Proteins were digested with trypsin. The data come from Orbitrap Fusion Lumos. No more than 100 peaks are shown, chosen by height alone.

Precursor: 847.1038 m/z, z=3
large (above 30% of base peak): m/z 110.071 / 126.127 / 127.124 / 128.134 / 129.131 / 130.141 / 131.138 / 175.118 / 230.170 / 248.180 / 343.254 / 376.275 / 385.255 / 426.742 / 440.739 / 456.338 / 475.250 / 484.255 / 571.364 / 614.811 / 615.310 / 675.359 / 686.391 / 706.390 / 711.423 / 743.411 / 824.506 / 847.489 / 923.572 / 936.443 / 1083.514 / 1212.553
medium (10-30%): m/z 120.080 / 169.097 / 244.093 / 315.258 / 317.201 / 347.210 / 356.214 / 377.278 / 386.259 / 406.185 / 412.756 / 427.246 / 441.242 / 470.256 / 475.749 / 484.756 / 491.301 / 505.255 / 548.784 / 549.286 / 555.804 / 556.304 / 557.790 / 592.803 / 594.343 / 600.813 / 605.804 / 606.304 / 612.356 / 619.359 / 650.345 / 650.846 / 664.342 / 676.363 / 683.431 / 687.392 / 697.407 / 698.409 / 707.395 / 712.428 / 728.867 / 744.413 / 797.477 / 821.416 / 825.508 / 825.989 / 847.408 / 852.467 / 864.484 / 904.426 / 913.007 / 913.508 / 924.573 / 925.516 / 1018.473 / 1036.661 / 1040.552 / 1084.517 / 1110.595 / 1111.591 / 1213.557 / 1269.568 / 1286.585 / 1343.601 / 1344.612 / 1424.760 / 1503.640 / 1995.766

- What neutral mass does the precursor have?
  2538.290 Da, from (m/z − 1.00728) × 3.

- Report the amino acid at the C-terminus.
  Arginine, written R.

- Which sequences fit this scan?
  [TMT6plex]-SPPTVLVIC[Carbamidomethyl]GPGNNGGDGLVC[Carbamidomethyl]AR
Confidence: very strong

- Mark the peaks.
  711.423: b(5) | 824.506: b(6) | 230.170: whole tag | 129.131: reporter ion | 675.359: y(6) | 127.124: reporter ion | 923.572: b(7) | 126.127: reporter ion | 130.141: reporter ion | 131.138: reporter ion | 128.134: reporter ion | 175.118: y(1) | 1343.601: y(14) | 825.508: b(6) isotope | 1036.661: b(8) | 505.255: y(4) | 904.426: y(9) | 1286.585: y(13) | 1018.473: y(10) | 612.356: b(4) | 406.185: y(3) | 594.343: b(4)-18 | 924.573: b(7) isotope | 683.431: a(5) | 676.363: y(6) isotope | 317.201: b(1) | 712.428: b(5) isotope | 1503.640: y(15) | 1344.612: y(14) isotope | 1269.568: y(13)-17